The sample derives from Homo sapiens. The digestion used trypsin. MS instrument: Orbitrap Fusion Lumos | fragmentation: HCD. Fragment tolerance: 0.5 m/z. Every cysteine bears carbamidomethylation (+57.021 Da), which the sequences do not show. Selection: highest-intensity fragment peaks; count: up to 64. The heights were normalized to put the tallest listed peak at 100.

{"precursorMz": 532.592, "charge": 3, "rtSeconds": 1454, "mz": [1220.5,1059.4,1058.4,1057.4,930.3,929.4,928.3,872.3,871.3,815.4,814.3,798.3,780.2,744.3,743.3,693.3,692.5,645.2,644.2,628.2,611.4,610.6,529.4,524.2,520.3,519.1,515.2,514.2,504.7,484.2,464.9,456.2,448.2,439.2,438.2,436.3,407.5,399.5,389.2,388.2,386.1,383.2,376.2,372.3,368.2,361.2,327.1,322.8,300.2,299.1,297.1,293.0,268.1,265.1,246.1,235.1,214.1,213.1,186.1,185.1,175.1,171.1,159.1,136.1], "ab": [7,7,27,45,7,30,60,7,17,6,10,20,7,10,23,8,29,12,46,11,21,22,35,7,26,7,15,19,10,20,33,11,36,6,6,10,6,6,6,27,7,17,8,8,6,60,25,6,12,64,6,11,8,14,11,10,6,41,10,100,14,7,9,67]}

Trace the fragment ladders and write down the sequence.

The precursor, m/z 532.592 with charge state 3+, has neutral mass 1594.754 Da.

Take water plus a proton (19.018) as the start and read the y series from the C-terminus:
y1 175.1: +156.1 = R
y2 246.1: +71.0 = A
y3 383.2: +137.1 = H
y4 484.2: +101.0 = T
y5 644.2: +160.0 = C(+57.02)
y6 743.3: +99.1 = V
y7 814.3: +71.0 = A
y8 871.3: +57.0 = G
y9 928.3: +57.0 = G
y10 1057.4: +129.1 = E
y11 1220.5: +163.1 = Y
Spacing between the final y ion and MH+: 375.3 = residues left unassigned

b-ion ladder, read starting at the N-terminus, from a single proton (1.007):
b2 213.1: +212.1 = perhaps D + P, or L/I + V (order unknown)
b3 376.2: +163.1 = Y

These singly charged ions give only part of the sequence: <gap 212.1>YYEGGAVCTHAR.

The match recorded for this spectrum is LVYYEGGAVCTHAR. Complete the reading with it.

The gap of 212.1 is LV, calculated 212.152.
Its calculated mass is 1594.756 Da, and the precursor gives 1594.754.

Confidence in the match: 99%
Explained peaks:
175.1 y1
246.1 y2
383.2 y3
484.2 y4
644.2 y5
322.8 y5^2
743.3 y6
372.3 y6^2
814.3 y7
871.3 y8
436.3 y8^2
928.3 y9
464.9 y9^2
1057.4 y10
529.4 y10^2
1220.5 y11
610.6 y11^2
692.5 y12^2
213.1 b2
376.2 b3
520.3 y10-H2O^2
185.1 a2
136.1 immonium Y
645.2 y5 isotope
744.3 y6 isotope
815.4 y7 isotope
872.3 y8 isotope
929.4 y9 isotope
1058.4 y10 isotope